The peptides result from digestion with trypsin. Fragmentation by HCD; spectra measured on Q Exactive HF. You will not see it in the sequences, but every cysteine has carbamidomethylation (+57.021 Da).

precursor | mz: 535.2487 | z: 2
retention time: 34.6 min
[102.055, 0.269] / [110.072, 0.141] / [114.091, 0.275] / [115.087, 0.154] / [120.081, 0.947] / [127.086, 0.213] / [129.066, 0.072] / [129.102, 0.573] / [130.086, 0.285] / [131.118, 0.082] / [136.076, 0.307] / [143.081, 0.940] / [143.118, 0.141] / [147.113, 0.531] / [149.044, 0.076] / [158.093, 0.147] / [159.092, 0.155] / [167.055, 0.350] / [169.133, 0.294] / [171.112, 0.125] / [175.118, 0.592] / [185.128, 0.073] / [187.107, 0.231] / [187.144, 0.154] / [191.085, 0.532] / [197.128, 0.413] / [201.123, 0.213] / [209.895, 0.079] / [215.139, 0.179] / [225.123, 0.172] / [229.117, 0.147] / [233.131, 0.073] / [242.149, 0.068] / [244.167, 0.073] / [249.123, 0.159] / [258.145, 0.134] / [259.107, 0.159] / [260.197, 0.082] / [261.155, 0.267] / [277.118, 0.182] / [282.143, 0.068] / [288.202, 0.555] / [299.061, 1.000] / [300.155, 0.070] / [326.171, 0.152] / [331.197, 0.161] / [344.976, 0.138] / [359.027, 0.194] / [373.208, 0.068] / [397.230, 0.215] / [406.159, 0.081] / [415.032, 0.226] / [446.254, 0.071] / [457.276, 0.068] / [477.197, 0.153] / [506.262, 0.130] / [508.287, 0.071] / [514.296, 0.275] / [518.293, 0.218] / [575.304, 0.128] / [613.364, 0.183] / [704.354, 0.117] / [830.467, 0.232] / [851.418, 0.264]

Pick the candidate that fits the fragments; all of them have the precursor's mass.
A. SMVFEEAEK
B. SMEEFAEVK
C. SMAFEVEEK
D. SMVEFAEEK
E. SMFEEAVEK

E, i.e. SMFEEAVEK.

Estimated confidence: 99%
Peak labels: 102.055 = E immonium, 120.081 = F immonium, 129.102 = y1-18, 130.086 = y1-17, 147.113 = y1, 191.085 = a2, 258.145 = y2-18, 282.143 = internal EAV-18, 300.155 = internal EAV, 406.159 = internal FEE, 446.254 = y4, 477.197 = internal FEEA, 575.304 = y5, 704.354 = y6, 851.418 = y7
Looks chimeric with: LTEIVGPVGGK/2 at m/z 535.31, with 215.139 = b2, 261.155 = y3, 457.276 = y5, 514.296 = y6, 613.364 = y7